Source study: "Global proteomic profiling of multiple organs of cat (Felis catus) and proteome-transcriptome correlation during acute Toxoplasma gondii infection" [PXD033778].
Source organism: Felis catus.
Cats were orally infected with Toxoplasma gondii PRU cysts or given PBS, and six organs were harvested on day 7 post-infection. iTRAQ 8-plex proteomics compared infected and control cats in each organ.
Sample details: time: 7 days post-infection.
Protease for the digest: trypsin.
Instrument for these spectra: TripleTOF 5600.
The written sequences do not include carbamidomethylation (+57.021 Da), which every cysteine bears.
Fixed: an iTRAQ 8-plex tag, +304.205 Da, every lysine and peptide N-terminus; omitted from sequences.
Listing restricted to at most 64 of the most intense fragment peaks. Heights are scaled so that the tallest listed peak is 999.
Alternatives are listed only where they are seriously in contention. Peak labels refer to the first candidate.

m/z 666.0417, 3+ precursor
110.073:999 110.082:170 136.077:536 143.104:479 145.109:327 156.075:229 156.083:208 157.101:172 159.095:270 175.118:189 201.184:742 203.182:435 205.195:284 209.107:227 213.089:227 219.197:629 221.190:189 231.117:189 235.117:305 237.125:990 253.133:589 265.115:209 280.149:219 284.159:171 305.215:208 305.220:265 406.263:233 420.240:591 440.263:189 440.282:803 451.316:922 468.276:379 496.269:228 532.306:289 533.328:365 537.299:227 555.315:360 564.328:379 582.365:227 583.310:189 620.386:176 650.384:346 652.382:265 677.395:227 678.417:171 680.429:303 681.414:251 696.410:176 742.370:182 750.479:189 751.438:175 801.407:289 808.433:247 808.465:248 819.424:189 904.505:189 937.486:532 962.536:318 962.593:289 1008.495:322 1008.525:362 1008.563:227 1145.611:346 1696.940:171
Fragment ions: imm H = 110.073 | intact tag = 305.215 | b(1) = 420.240 | y(1) = 451.316 | b(2) = 533.328 | y(2) = 582.365 | y(3) = 681.414 | b(4) = 808.465 | b(5) = 937.486 | b(6) = 1008.525 | b(7) = 1145.611
Best match: DLFQEAHAVVMK
Chance of being right: 0.99
Elemental formula: C76[13C]14H146N22[15N]2O24S; Theoretical neutral mass: 1995.1073 Da; Matched intensity: 24%; Bond coverage: 9 of 11; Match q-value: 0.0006; Precursor neutral mass: 1995.103 Da; Order not shown by the fragments: F3-Q4, A8-V9